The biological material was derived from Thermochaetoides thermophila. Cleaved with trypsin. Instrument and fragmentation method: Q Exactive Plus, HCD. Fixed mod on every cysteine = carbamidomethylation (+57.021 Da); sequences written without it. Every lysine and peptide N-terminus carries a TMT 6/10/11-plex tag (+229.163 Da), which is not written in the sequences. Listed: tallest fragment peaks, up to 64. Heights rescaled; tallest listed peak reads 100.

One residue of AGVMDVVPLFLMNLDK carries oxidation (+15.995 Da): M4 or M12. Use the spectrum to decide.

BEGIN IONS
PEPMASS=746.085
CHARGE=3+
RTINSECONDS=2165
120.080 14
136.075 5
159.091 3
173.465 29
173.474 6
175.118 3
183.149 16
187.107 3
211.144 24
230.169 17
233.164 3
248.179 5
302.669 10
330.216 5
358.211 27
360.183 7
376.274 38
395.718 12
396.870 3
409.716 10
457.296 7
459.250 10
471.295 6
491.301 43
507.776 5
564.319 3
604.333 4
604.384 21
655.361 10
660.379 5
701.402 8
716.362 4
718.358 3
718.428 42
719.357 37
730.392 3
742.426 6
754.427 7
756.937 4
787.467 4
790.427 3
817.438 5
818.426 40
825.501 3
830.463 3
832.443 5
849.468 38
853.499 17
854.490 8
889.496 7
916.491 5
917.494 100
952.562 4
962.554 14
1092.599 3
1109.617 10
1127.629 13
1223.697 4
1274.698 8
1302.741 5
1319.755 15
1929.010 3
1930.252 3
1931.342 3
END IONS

The peptide is AGVM[Oxidation]DVVPLFLMNLDK, with the modification on M4. Looking at b6 at 818.426, y5 at 849.468 and b7 at 917.494, the match is with M4, not with M12.

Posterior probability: 99%
Ion assignments: 120.08 F immonium, 183.15 int PL-CO, 211.14 int PL, 230.17 whole tag, 358.21 int PLF, 376.27 y1, 457.30 b3, 471.30 int PLFL, 491.30 y2, 604.33 b4, 604.38 y3, 655.36 b5-CH4SO, 660.38 y9(2+), 701.40 y4-NH3, 718.43 y4, 719.36 b5, 754.43 b6-CH4SO, 790.43 a6, 818.43 b6, 832.44 y5-NH3, 849.47 y5, 853.50 b7-CH4SO, 889.50 a7, 917.49 b7, 962.55 y6, 1092.60 y7-NH3, 1109.62 y7, 1127.63 b9, 1274.70 b10, 1302.74 y9-NH3, 1319.76 y9